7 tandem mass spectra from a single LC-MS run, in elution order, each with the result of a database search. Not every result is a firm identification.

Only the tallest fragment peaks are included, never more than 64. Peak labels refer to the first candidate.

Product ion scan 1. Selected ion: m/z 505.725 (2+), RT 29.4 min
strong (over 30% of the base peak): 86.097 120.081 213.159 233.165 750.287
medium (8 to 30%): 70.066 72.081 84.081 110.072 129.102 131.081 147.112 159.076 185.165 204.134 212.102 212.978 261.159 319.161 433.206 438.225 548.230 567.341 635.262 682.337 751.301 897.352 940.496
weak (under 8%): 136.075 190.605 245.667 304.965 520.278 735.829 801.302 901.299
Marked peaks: 147.112 -> y1, 204.134 -> y2, 319.161 -> y3, 433.206 -> y4, 548.230 -> y5, 635.262 -> y6, 750.287 -> y7, 897.352 -> y8, 261.159 -> b2, 129.102 -> y1-18, 233.165 -> a2, 84.081 -> Imm-K-17, 86.097 -> Imm-L/I, 120.081 -> Imm-F
Proposed peptide: LFDSN[Deamidated]NDGK
Match probability: 90%
Could also be: LFDSNN[Deamidated]DGK, probability 5%

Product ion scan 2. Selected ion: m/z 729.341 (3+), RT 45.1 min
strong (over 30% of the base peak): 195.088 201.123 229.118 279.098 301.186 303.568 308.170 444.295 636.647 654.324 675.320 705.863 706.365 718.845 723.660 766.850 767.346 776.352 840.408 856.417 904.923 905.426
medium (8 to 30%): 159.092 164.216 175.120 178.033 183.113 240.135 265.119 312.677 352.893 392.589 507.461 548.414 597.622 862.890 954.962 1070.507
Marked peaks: 654.324 -> y5, 718.845 -> y12^2, 776.352 -> y13^2, 840.408 -> y14^2, 904.923 -> y15^2, 636.647 -> y16^3, 279.098 -> b2, 766.850 -> b13^2, 767.346 -> y13-18^2, 723.660 -> p-17^3, 905.426 -> y15^2 13C
Proposed peptide: YDVEKDEPIRDGN[Deamidated]GYC[Propionamide]IK
Match probability: 80%

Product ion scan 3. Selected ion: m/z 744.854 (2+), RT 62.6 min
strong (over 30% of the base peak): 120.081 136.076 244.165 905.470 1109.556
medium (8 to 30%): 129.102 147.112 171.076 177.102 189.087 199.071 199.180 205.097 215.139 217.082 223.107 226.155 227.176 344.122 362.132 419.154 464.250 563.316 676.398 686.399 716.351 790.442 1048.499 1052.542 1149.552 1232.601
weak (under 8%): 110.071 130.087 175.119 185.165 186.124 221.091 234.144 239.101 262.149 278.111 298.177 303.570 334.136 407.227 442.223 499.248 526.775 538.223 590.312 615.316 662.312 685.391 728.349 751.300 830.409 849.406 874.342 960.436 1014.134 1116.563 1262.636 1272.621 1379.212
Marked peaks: 147.112 -> y1, 244.165 -> y2, 407.227 -> y3, 464.250 -> y4, 563.316 -> y5, 676.398 -> y6, 790.442 -> y7, 905.470 -> y8, 1052.542 -> y9, 526.775 -> y9^2, 1109.556 -> y10, 1272.621 -> y11, 217.082 -> b2, 129.102 -> y1-18, 130.087 -> y1-17, 226.155 -> y2-18, 199.071 -> b2-18, 362.132 -> b3-18, 419.154 -> b4-18, 189.087 -> a2, 177.102 -> internal GF-28, 205.097 -> internal GF, 221.091 -> internal YG, 120.081 -> Imm-F, 136.076 -> Imm-Y
Proposed peptide: ESYGFN[Deamidated]NIVGYPK
Match probability: 95%

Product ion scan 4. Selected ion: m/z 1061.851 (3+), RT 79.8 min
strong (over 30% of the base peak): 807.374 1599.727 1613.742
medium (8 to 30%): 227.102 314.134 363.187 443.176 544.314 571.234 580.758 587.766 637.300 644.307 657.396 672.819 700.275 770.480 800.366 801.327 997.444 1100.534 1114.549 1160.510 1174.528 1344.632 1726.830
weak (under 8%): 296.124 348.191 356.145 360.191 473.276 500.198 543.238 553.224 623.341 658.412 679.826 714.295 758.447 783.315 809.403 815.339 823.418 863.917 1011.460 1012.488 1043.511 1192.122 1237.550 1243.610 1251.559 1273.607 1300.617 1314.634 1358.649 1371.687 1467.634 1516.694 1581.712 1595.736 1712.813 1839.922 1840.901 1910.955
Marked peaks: 363.187 -> y3, 623.341 -> y5, 809.403 -> y7, 1043.511 -> y9, 1100.534 -> y10, 1243.610 -> y11, 1314.634 -> y12, 1516.694 -> y14, 1613.742 -> y15, 807.374 -> y15^2, 1726.830 -> y16, 863.917 -> y16^2, 1839.922 -> y17, 1910.955 -> y18, 1192.122 -> y22^2, 314.134 -> b3, 443.176 -> b4, 500.198 -> b5, 571.234 -> b6, 700.275 -> b7, 801.327 -> b8, 997.444 -> b10, 1160.510 -> b11, 1273.607 -> b12, 1344.632 -> b13, 1595.736 -> y15-18, 296.124 -> b3-18, 553.224 -> b6-18, 783.315 -> b8-18, 543.238 -> a6, 227.102 -> internal PE, 348.191 -> internal YLA, 356.145 -> internal PEE, 360.191 -> internal PVY, 473.276 -> internal PVYL, 544.314 -> internal PVYLA, 657.396 -> internal PVYLAL
Proposed peptide: SPEEGAETPVYLALLPSDAE[Methyl]GPHGEFISEK
Match probability: 80%

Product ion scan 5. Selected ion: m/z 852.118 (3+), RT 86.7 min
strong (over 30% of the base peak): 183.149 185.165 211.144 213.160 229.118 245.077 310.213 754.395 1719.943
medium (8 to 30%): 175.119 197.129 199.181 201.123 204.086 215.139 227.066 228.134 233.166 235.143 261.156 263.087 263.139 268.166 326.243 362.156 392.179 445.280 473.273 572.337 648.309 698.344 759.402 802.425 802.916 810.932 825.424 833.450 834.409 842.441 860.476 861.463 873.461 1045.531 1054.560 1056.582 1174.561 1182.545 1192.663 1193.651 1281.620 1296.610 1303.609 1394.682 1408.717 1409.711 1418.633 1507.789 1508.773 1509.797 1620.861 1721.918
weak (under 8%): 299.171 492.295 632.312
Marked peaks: nothing assigned
Proposed peptide: unknown

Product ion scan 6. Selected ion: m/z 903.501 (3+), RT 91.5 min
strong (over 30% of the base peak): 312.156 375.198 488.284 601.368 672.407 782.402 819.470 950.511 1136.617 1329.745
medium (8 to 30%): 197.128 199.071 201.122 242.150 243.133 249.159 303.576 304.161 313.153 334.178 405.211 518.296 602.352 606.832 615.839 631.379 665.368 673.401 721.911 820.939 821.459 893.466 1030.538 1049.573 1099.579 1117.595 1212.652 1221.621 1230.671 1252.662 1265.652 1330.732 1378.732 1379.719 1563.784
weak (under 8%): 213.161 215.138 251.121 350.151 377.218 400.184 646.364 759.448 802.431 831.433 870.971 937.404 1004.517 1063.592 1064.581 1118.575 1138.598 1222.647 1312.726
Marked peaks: 304.161 -> y2, 375.198 -> y3, 488.284 -> y4, 601.368 -> y5, 672.407 -> y6, 819.470 -> y7, 950.511 -> y8, 1049.573 -> y9, 1136.617 -> y10, 1265.652 -> y11, 1378.732 -> y12, 334.178 -> b3, 405.211 -> b4, 518.296 -> b5, 631.379 -> b6, 759.448 -> b7, 1030.538 -> b10, 1117.595 -> b11, 1230.671 -> b12, 1329.745 -> b13, 802.431 -> y7-17, 1099.579 -> b11-18, 1212.652 -> b12-18, 1312.726 -> b13-17, 249.159 -> a2, 377.218 -> a4, 201.122 -> internal SL, 213.161 -> internal LV, 215.138 -> internal LE-28, 242.150 -> internal LQ, 243.133 -> internal LE, 350.151 -> internal MFA, 400.184 -> internal QGVD
Proposed peptide: LYGAILQGVDSLVLESVMFAILAER selected as M+1
Match probability: 99%

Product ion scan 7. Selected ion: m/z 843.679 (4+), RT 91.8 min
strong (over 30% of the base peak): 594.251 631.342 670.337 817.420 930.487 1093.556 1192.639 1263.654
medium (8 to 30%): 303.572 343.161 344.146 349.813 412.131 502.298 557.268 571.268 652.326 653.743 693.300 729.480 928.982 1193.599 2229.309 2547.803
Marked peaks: 502.298 -> y4, 631.342 -> y5, 817.420 -> y6, 930.487 -> y7, 1093.556 -> y8, 1192.639 -> y9, 1263.654 -> y10, 343.161 -> b3, 571.268 -> b5, 670.337 -> b6, 652.326 -> b6-18, 344.146 -> internal DLD, 594.251 -> internal PYFAD
Proposed peptide: NLDLDVPYFADIVSTTENVAVYIWENLQK selected as M+2
Match probability: 85%

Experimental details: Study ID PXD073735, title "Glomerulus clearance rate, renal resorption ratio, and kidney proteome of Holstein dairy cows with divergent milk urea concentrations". The sample was prepared from Bos taurus. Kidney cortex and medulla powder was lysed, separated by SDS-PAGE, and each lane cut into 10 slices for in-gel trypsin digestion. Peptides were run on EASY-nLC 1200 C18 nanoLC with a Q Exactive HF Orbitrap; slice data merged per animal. Protease for the digest: trypsin. The peptides were measured on Q Exactive HF.